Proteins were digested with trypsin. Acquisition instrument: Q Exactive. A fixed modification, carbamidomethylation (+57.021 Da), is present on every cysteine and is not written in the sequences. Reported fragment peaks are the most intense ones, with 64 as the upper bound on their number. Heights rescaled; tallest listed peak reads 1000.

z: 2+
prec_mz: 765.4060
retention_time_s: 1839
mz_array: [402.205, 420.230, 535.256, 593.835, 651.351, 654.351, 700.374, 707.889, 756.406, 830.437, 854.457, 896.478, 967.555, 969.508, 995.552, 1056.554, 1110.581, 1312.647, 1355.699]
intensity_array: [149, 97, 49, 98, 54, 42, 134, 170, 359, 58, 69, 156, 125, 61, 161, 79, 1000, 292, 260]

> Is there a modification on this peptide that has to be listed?
Yes, report oxidation on W11.

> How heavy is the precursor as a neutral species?
Evaluating 2 × (m/z − 1.00728) gives 1528.797 Da.

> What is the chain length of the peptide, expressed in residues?
Its length is 13 residues.

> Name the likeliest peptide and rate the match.
DLDTVRPVVDW[+15.9949]AK (confidence 90%)

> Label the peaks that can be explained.
* 1110.581 = b10
* 756.406 = precursor-18(2+)
* 1312.647 = b11
* 707.889 = y12(2+)
* 995.552 = b9
* 896.478 = b8
* 700.374 = b6
* 967.555 = a9
* 593.835 = y10(2+)
* 420.230 = y3
* 969.508 = y8-17
* 830.437 = y7
* 651.351 = y11(2+)
* 535.256 = y4

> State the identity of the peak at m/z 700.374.
The peak at m/z 700.374 is the ion b6, which here means the first 6 residues (DLDTVR), charge 1+.